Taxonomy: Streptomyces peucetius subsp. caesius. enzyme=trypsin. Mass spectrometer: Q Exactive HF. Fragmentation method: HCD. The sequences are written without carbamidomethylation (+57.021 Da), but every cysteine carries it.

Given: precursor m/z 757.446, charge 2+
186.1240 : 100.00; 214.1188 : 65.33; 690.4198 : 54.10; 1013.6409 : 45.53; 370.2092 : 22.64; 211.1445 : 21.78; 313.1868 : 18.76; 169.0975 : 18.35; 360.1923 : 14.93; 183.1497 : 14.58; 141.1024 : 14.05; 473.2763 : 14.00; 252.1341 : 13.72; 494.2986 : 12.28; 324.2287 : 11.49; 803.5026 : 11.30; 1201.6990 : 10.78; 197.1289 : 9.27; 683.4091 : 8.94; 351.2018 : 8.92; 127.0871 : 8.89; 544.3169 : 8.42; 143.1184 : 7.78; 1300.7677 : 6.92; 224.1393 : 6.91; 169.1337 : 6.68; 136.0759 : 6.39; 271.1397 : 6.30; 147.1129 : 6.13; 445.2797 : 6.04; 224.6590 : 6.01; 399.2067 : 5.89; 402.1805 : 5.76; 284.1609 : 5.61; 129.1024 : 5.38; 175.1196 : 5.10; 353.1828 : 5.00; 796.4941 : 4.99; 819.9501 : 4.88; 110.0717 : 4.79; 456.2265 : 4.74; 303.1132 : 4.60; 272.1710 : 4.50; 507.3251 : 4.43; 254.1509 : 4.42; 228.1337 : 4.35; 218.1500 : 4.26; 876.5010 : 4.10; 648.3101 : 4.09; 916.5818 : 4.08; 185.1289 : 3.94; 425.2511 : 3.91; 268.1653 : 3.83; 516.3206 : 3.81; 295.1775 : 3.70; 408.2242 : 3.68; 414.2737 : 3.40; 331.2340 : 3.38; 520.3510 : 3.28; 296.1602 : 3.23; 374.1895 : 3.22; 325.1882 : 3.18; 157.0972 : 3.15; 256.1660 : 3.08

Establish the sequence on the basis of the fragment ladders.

The precursor, m/z 757.446 with charge state 2+, has neutral mass 1512.877 Da.

y series, read from the C-terminus, starting from water plus a proton (19.018):
y1 147.1129: +128.0951 = K
y2 218.1500: +71.0371 = A
y3 331.2340: +113.0840 = L/I
y4 494.2986: +163.0646 = Y
y6 690.4198: +196.1212 = a gap that could be P + V
y7 803.5026: +113.0828 = L/I
y8 916.5818: +113.0792 = L/I
y9 1013.6409: +97.0591 = P
y11 1201.6990: +188.0581 = a gap that could be G + M
y12 1300.7677: +99.0687 = V
Gap between the last y ion and the whole peptide (MH+): 213.12 = a gap that could be G + R, or N + V

b ions read from the N-terminal end; the starting point is a proton (1.007):
b2 214.1188: +213.1115 = a gap that could be G + R, or N + V
b3 313.1868: +99.0680 = V
b4 370.2092: +57.0224 = G

From b 370.2092, y 1013.6409 and the neutral mass: 131.04 = M

From these steps alone: [213.1115]VGMPLL[196.1212]YLAK. I and L are not distinguished.

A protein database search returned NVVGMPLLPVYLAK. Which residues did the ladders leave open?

NV weighs 213.111, for the gap of 213.1115.
PV weighs 196.121, for the gap of 196.1212.
The whole peptide comes to 1512.874 Da, against 1512.877 measured.

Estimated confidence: high, 99%
Interpreted peaks: a2 at 186.1240 | b2 at 214.1188 | y6 at 690.4198 | y9 at 1013.6409 | b4 at 370.2092 | int. PL at 211.1445 | b3 at 313.1868 | int. PVY at 360.1923 | int. PL-CO at 183.1497 | int. LPVY at 473.2763 | y4 at 494.2986 | int. PLL at 324.2287 | y7 at 803.5026 | y11 at 1201.6990 | int. PV at 197.1289 | int. PLLPVY at 683.4091 | int. PVYLA at 544.3169 | y12 at 1300.7677 | int. PV-CO at 169.1337 | Y immonium at 136.0759 | y1 at 147.1129 | int. GMPL at 399.2067 | y1-H2O at 129.1024 | b4-NH3 at 353.1828 | y9++ at 507.3251 | y2 at 218.1500 | y8 at 916.5818 | int. LA at 185.1289 | b3-H2O at 295.1775 | y3 at 331.2340 | int. PLLPV at 520.3510 | b3-NH3 at 296.1602 | int. VG at 157.0972 | int. VVG at 256.1660